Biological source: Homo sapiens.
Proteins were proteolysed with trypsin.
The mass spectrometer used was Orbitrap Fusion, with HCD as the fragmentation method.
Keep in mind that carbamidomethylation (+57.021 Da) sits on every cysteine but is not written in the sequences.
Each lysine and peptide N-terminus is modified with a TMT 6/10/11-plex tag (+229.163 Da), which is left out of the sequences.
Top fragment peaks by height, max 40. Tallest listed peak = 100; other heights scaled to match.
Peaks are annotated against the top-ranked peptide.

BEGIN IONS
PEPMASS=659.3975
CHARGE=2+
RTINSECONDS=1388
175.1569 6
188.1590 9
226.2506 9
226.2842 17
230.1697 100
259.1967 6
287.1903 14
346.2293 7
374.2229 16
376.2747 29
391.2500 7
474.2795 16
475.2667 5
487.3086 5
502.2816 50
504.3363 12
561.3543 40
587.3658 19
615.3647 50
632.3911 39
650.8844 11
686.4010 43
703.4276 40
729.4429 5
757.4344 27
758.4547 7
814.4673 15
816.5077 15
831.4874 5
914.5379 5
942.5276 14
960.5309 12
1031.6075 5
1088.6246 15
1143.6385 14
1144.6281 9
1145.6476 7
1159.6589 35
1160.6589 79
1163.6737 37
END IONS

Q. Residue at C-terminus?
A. The residue is lysine (K).

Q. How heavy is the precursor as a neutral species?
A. In daltons, 1316.780, from (m/z − 1.00728) × 2.

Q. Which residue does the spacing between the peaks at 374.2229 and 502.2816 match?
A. The distance between the peaks is 128.0587, which fits the residue mass of glutamine (Q), 128.0586.

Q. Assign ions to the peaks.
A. 376.27 -> y1 | 504.34 -> y2 | 561.35 -> y3 | 632.39 -> y4 | 703.43 -> y5 | 816.51 -> y6 | 1031.61 -> y8 | 287.19 -> b1 | 374.22 -> b2 | 502.28 -> b3 | 615.36 -> b4 | 686.40 -> b5 | 757.43 -> b6 | 814.47 -> b7 | 487.31 -> y2-NH3 | 259.20 -> a1 | 346.23 -> a2 | 587.37 -> a4 | 729.44 -> a6 | 650.88 -> prec-NH3 2+ | 230.17 -> cleaved tag

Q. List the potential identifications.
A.
1) GSQLAAGQK | 99%

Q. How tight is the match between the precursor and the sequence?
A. m/z (calc) = 659.3982; error = -1.0 ppm.

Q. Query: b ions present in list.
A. b1, b2, b3, b4, b5, b6 and b7.

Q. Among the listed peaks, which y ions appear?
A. y1, y2, y3, y4, y5, y6 and y8.

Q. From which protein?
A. Antigen peptide transporter 2 (TAP2, Q03519), residues 604 to 612.